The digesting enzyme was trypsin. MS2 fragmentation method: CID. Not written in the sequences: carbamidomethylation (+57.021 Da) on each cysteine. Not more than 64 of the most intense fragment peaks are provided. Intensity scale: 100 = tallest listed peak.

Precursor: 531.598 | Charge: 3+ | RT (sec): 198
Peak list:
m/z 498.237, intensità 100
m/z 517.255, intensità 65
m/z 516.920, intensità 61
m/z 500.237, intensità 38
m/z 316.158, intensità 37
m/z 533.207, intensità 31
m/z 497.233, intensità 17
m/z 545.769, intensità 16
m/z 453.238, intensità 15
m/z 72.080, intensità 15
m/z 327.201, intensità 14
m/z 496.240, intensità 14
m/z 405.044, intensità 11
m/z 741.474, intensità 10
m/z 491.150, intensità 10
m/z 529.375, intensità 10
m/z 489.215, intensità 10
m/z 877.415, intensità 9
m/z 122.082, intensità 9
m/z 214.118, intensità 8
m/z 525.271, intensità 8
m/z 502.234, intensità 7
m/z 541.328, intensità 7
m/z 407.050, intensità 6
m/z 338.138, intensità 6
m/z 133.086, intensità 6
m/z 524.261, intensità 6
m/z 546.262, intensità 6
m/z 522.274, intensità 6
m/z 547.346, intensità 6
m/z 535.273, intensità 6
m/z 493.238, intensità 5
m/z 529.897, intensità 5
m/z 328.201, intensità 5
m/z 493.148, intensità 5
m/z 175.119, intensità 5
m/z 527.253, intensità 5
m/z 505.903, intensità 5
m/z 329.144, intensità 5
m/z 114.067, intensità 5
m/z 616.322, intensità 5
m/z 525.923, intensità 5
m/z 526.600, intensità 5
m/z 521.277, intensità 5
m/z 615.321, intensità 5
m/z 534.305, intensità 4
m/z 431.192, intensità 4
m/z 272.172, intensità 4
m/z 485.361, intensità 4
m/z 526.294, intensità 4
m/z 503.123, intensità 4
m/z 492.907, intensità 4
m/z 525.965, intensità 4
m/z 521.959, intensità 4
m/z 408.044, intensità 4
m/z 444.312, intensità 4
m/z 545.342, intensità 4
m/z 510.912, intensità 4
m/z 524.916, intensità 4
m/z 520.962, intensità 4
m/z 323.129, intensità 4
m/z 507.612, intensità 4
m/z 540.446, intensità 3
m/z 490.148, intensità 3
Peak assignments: none
Candidates: unknown